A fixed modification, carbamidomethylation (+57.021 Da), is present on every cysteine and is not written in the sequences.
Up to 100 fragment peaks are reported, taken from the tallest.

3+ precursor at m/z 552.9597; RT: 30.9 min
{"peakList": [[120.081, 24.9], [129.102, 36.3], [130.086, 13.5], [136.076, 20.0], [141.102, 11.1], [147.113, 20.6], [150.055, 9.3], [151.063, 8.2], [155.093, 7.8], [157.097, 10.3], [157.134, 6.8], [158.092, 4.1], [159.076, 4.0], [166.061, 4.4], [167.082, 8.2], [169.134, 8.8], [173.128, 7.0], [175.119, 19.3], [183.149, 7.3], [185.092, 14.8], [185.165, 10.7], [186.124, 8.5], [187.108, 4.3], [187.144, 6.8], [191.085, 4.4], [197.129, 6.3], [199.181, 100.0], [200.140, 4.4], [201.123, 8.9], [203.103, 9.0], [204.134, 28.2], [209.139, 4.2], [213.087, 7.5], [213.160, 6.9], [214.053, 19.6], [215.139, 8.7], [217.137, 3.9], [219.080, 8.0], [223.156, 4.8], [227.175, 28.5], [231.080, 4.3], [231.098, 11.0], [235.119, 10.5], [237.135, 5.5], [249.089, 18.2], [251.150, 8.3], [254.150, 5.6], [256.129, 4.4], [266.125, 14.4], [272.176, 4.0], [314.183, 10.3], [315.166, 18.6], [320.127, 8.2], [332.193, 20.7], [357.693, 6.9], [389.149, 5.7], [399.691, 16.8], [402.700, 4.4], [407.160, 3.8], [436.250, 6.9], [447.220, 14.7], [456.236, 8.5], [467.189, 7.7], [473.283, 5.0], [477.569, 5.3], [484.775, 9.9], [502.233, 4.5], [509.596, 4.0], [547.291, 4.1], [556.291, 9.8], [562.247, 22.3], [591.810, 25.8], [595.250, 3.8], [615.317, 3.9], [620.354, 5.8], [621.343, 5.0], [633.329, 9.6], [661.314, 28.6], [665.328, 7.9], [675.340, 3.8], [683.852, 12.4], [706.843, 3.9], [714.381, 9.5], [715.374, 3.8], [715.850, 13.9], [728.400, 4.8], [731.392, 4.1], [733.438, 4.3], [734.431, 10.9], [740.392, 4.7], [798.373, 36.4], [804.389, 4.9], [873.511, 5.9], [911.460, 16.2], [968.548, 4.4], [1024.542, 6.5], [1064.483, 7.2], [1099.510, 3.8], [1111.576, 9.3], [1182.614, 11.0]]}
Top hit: LLTM(+15.99)ASLLHVDDQGK
How sure: confident, 99%
Modified residues: oxidation on M4
Elemental formula: C71H121N19O24S
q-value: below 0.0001
Protein match: Bisucaberin biosynthesis protein C (bibC, B6EP94)
Taxon: Aliivibrio salmonicida
Observed mass: 1655.857 Da
Ions assigned:
y1-H2O	129.10
y1-NH3	130.09
y1	147.11
int. AS	159.08
int. SL-CO	173.13
y2-H2O	186.12
y2-NH3	187.11
int. LT-CO	187.14
int. M(+15.99)A-CO	191.09
int. LT-H2O	197.13
a2	199.18
int. SL	201.12
y2	204.13
int. HV-CO	209.14
int. LT	215.14
int. M(+15.99)A	219.08
int. LH-CO	223.16
b2	227.18
int. TM(+15.99)-H2O	231.08
int. HV	237.14
int. TM(+15.99)	249.09
int. LH	251.15
y3-H2O	314.18
y3-NH3	315.17
int. TM(+15.99)A	320.13
y3	332.19
y7++	399.69
int. TM(+15.99)AS	407.16
y4	447.22
y8++	456.24
int. HVDD	467.19
y13+++	477.57
y10++	556.29
y5	562.25
y11++	591.81
b6-H2O	615.32
b6	633.33
y6	661.31
y12++	665.33
y13-CH4SO++	683.85
y13-H2O++	706.84
y13++	715.85
b7-H2O	728.40
y7	798.37
y8	911.46
y9	1024.54
y10	1111.58
y11	1182.61

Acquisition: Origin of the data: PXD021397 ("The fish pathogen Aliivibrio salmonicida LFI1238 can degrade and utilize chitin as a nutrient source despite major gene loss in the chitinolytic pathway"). The sample material stems from Aliivibrio salmonicida LFI1238. Recorded for this sample: strain: LFI1238; medium: minimal medium with 1% beta-chitin as sole carbon source; time: mid-exponential phase. Digested with trypsin. How were the spectra acquired? On Q Exactive, using HCD.